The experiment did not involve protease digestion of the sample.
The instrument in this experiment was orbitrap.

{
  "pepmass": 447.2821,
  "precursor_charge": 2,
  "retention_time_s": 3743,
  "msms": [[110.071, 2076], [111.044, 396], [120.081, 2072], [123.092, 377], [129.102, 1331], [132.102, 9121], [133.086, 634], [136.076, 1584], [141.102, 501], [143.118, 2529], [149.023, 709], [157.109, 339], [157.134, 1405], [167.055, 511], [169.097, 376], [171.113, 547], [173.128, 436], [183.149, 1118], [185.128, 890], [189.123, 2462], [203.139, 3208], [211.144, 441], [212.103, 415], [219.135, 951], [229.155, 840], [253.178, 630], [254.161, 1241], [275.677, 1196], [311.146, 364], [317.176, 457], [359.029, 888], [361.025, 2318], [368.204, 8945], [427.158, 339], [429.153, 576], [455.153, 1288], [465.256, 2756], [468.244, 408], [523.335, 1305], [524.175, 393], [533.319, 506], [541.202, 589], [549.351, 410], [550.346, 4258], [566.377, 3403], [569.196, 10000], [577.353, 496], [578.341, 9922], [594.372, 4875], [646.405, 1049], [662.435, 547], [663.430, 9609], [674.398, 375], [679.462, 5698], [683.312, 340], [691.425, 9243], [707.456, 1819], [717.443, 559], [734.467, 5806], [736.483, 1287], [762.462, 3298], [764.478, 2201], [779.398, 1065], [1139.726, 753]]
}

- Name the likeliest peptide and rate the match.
  1) RPNPLLAL (high, 99%)

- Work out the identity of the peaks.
  578.341 = b5, 663.430 = a6, 691.425 = b6, 132.102 = y1, 368.204 = b3, 734.467 = a7, 550.346 = a5, 762.462 = b7, 203.139 = y2, 465.256 = b4, 254.161 = b2, 185.128 = y2-H2O, 674.398 = b6-NH3

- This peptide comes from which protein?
  Patatin-like phospholipase domain-containing protein 2 (PNPLA2, Q96AD5), residues 257 to 264.